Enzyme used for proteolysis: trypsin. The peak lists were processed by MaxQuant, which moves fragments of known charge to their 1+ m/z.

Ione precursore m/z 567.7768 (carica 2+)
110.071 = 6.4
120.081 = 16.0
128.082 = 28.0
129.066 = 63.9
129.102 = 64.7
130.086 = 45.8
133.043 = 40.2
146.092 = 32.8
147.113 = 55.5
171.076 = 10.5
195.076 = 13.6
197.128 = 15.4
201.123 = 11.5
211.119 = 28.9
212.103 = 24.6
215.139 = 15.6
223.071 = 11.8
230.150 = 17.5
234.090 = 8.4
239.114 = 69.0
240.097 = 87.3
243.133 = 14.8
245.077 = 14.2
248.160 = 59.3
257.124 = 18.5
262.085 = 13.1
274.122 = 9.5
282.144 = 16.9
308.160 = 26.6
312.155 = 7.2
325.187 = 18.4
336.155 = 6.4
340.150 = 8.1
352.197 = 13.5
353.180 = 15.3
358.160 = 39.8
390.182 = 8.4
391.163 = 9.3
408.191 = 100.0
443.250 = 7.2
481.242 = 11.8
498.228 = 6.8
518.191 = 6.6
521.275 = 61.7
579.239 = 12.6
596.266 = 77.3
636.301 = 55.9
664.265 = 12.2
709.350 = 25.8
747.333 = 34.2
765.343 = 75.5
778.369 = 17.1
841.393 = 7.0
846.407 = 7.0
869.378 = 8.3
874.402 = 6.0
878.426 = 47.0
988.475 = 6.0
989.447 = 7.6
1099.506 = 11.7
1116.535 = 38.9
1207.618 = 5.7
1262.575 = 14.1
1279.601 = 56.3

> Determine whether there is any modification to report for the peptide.
Yes, the following: carbamidomethylation on C7.

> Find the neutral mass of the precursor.
Using (m/z − 1.00728) × 2, the mass is 1133.539 Da.

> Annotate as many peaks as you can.
147.11: y1, 248.16: y2, 408.19: y3, 521.28: y4, 636.30: y5, 765.34: y6, 878.43: y7, 257.12: b2, 129.10: y1-H2O, 130.09: y1-NH3, 230.15: y2-H2O, 390.18: y3-H2O, 391.16: y3-NH3, 747.33: y6-H2O, 988.48: y8-H2O, 239.11: b2-H2O, 240.10: b2-NH3, 352.20: b3-H2O, 353.18: b3-NH3, 481.24: b4-H2O, 596.27: b5-H2O, 709.35: b6-H2O, 869.38: b7-H2O, 215.14: int. IE-CO, 234.09: int. C(cam)T-CO, 243.13: int. IE, 245.08: int. ED, 262.09: int. C(cam)T, 274.12: int. IC(cam), 340.15: int. IED-H2O, 358.16: int. IED, 518.19: int. EDIC(cam), 133.04: immonium C(cam)

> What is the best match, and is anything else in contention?
QQIEDIC(cam)TK
Chance of being right: 0.99

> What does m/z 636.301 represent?
m/z 636.301 corresponds to y5, i.e. the last 5 residues (DICTK), charge 1+.